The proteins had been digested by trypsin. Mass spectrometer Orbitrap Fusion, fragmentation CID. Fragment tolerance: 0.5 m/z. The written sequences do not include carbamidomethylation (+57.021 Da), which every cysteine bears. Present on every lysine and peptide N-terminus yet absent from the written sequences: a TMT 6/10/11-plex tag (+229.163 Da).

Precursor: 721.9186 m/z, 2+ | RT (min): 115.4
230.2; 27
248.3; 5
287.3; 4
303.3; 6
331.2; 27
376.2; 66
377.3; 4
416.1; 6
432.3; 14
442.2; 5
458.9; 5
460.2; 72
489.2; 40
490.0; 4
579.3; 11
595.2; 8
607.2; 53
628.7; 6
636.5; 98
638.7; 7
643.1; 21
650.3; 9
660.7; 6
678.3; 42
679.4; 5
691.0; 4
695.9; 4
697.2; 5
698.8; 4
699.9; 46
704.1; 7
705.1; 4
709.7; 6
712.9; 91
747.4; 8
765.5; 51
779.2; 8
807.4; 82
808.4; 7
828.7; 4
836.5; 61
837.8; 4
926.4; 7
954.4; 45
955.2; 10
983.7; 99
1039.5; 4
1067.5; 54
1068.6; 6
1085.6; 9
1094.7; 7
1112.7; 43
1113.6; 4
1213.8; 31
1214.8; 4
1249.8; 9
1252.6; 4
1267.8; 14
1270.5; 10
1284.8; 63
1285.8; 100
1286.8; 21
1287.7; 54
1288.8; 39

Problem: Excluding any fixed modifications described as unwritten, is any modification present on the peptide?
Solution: No reportable modification.

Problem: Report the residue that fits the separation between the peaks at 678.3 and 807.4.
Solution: The gap equals 129.1 and corresponds to glutamate (E), which has a residue mass of 129.0.

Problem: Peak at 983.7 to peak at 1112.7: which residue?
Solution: The peaks are 129.0 apart, matching glutamate (E) with residue mass 129.0.

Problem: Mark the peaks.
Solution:
376.2 y1 +K
489.2 y2 +L
636.5 y3 +F
765.5 y4 +E
836.5 y5 +A
983.7 y6 +F
1112.7 y7 +E
331.2 b1 +T
460.2 b2 +E
607.2 b3 +F
678.3 b4 +A
807.4 b5 +E
954.4 b6 +F
1067.5 b7 +L
747.4 y4-18
1094.7 y7-18
442.2 b2-18
303.3 a1
432.3 a2
579.3 a3
650.3 a4
926.4 a6
1039.5 a7
712.9 parent-18^2
377.3 y1 M+1
679.4 b4 M+1
808.4 b5 M+1
955.2 b6 M+1
1068.6 b7 M+1
1113.6 y7 M+1

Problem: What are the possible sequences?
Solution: TEFAEFLK (confidence 0.99)

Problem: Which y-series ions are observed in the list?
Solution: y1, y2, y3, y4, y5, y6 and y7.

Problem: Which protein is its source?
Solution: Dedicator of cytokinesis protein 7 (PAPYR_8543, A0ABQ8UAH6), residues 1271 to 1278.

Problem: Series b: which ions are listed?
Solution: b1, b2, b3, b4, b5, b6 and b7.